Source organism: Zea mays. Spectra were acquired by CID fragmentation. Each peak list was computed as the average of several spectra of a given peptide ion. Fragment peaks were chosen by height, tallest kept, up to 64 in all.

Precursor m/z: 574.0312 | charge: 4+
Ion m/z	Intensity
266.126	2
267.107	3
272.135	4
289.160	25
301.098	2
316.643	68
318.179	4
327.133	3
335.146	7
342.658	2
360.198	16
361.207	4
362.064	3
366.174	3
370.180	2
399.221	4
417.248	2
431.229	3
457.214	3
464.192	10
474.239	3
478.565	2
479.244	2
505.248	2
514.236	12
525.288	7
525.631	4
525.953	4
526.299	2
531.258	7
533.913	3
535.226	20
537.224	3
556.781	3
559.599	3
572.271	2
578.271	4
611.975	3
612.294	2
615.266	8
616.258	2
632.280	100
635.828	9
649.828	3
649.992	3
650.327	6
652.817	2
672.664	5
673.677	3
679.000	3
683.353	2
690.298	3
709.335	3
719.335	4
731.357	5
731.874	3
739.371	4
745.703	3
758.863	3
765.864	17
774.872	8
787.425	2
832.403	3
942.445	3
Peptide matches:
- LGVETNNIRDWYSIPAEC(+57.02)R	99%
Modifications: carbamidomethylation on C18 | Calculated mass: 2292.0957 Da | Explained intensity: 54%
Assigned peaks: int RD = 272.14, y(5)(2+) = 316.64, y(2) = 335.15, b(4) = 399.22, y(3) = 464.19, y(4) = 535.23, b(10)(2+) = 556.78, y(5) = 632.28, b(11)(2+) = 649.83, b(12)(2+) = 731.36, b(13)-H2O(2+) = 765.86, b(13)(2+) = 774.87, y(7) = 832.40